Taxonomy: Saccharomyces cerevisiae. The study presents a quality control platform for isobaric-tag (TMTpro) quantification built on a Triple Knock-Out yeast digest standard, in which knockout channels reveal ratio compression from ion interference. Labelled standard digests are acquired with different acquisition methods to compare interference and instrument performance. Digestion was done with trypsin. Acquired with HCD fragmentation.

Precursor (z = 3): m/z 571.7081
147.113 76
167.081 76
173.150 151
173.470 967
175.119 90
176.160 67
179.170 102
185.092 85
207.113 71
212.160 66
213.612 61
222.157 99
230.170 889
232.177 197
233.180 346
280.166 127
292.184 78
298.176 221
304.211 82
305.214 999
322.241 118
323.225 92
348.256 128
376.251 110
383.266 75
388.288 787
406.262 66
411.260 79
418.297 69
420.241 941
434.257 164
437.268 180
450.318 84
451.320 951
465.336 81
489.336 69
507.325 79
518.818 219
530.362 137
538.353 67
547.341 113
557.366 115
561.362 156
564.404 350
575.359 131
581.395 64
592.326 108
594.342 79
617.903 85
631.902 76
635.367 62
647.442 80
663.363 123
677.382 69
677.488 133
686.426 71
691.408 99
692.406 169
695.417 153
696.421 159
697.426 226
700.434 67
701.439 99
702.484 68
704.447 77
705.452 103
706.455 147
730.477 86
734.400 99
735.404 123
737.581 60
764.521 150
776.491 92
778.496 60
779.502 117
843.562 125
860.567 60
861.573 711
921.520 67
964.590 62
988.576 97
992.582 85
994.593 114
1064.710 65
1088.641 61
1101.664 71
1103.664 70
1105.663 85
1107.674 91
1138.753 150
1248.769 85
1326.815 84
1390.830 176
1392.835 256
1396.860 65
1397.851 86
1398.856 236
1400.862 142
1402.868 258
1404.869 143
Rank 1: [iTRAQ8plex]-DK[iTRAQ8plex]PSLLK[iTRAQ8plex]
Probability correct: 99%
Precursor error: +3.5 ppm
Cleavages seen: 6 of 6
Protein match: Saccharolysin (PRD1, P25375)
Species: Saccharomyces cerevisiae
Order taken from the database: none
Identified fragments:
451.320,y1 +K[iTRAQ8plex]
564.404,y2 +L
677.488,y3 +L
764.521,y4 +S
861.573,y5 +P
647.442,y6++ +K[iTRAQ8plex]
420.241,b1 +[iTRAQ8plex]-D
518.818,b4++ +K[iTRAQ8plex]PS
575.359,b5++ +L
631.902,b6++ +L
843.562,y5-H2O
280.166,internal PSL-H2O
298.176,internal PSL
411.260,internal PSLL
730.477,internal K[iTRAQ8plex]PSL
305.214,intact tag